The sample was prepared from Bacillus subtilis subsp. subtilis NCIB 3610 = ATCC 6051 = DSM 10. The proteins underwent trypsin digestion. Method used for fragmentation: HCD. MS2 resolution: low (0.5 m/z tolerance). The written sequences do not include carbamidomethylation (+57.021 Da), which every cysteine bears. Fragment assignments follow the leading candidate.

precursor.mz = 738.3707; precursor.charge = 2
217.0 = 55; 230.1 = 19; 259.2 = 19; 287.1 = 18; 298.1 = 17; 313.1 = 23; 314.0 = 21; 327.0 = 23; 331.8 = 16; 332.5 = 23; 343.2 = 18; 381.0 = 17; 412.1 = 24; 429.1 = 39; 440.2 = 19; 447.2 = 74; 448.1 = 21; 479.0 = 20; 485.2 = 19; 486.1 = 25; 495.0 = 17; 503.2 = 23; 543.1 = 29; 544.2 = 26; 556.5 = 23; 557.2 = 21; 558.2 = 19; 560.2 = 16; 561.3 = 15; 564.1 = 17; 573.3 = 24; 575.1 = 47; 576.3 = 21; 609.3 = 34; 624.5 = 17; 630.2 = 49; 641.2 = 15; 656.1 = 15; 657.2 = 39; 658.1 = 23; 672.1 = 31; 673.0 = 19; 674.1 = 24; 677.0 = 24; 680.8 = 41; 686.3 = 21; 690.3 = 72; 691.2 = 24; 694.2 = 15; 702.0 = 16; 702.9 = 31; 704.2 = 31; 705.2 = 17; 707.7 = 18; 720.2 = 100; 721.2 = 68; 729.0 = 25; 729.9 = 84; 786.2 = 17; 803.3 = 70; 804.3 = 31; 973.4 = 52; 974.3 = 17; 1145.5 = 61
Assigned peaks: 447.2 = y(4), 690.3 = y(6), 803.3 = y(7), 1145.5 = y(11), 217.0 = b(2), 973.4 = y(9), 630.2 = y(12)²⁺, 575.1 = y(5), 680.8 = y(13)²⁺, 804.3 = y(7) M+1, 543.1 = b(6)-NH3, 486.1 = b(5)-NH3, 573.3 = y(11)²⁺, 691.2 = y(6) M+1, 313.1 = b(3)-H2O, 503.2 = b(5), 576.3 = y(5) M+1, 448.1 = y(4) M+1, 786.2 = b(8), 974.3 = y(9) M+1, 560.2 = b(6)
Peptide call: DTNGDGILDKDGKK (confidence 99%)
Mods: none; Molecular formula: C60H102N18O25; Mass error: +0.3 ppm; Intensity explained: 41%; Bonds covered: 9 of 13; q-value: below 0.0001; From protein: Oligopeptide-binding protein AppA (appA, P42061); Neutral mass: 1474.727 Da; Order not shown by the fragments: G4-D5, D11-K14